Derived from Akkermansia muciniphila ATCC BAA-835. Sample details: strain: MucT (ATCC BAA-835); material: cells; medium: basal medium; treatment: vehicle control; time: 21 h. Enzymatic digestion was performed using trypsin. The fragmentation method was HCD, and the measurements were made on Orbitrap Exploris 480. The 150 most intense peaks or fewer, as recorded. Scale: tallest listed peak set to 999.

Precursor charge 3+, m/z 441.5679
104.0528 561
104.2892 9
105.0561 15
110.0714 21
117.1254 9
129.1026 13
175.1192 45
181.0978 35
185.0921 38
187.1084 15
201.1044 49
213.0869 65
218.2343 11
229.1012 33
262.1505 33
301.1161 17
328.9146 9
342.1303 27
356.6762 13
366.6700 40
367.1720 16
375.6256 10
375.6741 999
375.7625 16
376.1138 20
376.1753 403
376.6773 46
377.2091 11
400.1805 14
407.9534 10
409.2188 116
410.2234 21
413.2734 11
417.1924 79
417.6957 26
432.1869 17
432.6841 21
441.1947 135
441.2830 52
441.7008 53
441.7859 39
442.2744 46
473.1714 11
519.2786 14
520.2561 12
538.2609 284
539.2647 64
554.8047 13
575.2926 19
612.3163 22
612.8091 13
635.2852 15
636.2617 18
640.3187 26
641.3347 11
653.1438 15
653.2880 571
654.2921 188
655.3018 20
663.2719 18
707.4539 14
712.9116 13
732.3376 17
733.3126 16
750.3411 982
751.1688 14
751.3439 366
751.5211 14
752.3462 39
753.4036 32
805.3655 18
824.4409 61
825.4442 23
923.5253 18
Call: VDANVALYC(+71.04)KR [about even, 40%]
Precursor neutral mass: 1321.682 Da
Fragment ions:
y6	824.4409
y1	175.1192
y5	753.4036
y4	640.3187
y6 13C	825.4442
y10^2	612.3163
y7	923.5253
a2	187.1084
y8^2	519.2786
b4	400.1805
y9^2	554.8047
y5^2	377.2091